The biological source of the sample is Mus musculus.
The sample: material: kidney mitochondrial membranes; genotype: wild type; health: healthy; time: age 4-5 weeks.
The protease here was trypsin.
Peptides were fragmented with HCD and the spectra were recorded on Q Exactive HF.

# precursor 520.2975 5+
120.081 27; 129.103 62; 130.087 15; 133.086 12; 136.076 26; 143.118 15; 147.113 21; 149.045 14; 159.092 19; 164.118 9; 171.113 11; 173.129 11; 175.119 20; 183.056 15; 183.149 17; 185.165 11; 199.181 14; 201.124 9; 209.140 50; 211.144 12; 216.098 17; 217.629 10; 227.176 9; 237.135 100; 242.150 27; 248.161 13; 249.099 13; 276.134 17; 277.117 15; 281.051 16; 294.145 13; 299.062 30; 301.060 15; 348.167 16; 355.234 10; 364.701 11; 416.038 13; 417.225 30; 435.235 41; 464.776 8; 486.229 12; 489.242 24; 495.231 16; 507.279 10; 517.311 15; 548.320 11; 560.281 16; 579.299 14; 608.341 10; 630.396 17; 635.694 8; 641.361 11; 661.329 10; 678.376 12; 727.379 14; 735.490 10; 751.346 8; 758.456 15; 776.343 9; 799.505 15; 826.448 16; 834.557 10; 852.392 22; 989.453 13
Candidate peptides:
* HVPTLQVLRPGLVVVHTEDGTTTK (0.90)
Modifications: none | Molecular formula: C115H193N33O35 | Calculated monoisotopic mass: 2596.4337 Da | From protein: ATP synthase F(1) complex subunit delta, mitochondrial (Atp5f1d, Q9D3D9) | Species: Mus musculus | Observed mass: 2596.451 Da | Termini: one end was not made by the enzyme | Order taken from the database: H1-V2, P3-T4, L8-V15, E18-D19, G20-T22
Matched peaks:
y1-H2O 129.103
y1-NH3 130.087
y1 147.113
a2 209.140
b2 237.135
y2 248.161
b4-H2O 417.225
b4 435.235
y9-H2O²⁺ 486.229
y9²⁺ 495.231
y5 507.279
b5 548.320
y17³⁺ 608.341
y18³⁺ 641.361
y7 751.346
y8 852.392
y9 989.453